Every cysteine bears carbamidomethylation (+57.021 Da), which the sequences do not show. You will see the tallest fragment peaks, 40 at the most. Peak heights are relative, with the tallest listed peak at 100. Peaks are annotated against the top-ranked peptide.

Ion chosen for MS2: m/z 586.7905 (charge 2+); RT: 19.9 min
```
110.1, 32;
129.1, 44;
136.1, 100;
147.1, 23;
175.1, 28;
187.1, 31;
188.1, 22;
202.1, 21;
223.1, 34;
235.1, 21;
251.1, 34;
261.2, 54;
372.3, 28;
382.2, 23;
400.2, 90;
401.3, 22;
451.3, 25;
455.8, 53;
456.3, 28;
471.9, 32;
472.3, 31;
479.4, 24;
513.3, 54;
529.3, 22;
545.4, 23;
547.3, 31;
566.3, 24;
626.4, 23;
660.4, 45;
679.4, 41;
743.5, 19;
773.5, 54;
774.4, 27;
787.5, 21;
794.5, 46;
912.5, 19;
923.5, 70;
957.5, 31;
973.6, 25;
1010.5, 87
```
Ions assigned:
| m/z | ion |
|---|---|
| 147.1 | y1 +K |
| 261.2 | y2 +N |
| 547.3 | y5 +GND |
| 660.4 | y6 +L |
| 773.5 | y7 +L |
| 455.8 | y8 2+ +H |
| 400.2 | b3 +DFH |
| 513.3 | b4 +L |
| 626.4 | b5 +L |
| 912.5 | b8 +GND |
| 129.1 | y1-H2O |
| 382.2 | b3-H2O |
| 235.1 | a2 |
| 372.3 | a3 |
| 529.3 | y5-H2O or y9 2+ |
| 110.1 | immonium H |
| 401.3 | b3 isotope |
| 774.4 | y7 isotope |
Putative peptide: DFHLLGNDNK, 0.99
Theoretical neutral mass: 1171.5622 Da | Error: +3.6 ppm | Explained intensity: 46% | Cleavages seen: 6 of 9 | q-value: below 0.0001 | Species: Nitrosopumilus maritimus | Neutral mass: 1171.566 Da | Residues the ladder does not order: D1-F2, G6-D8

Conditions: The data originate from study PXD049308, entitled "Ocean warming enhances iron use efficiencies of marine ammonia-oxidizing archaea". The sample under study is from Nitrosopumilus maritimus SCM1. Experimental condition: strain: SCM1; material: whole cells; medium: trace metal clean medium with 1 mM ammonia. Proteins were subjected to digestion with trypsin. Instrument | Orbitrap Fusion. Fragment tolerance: 0.5 m/z.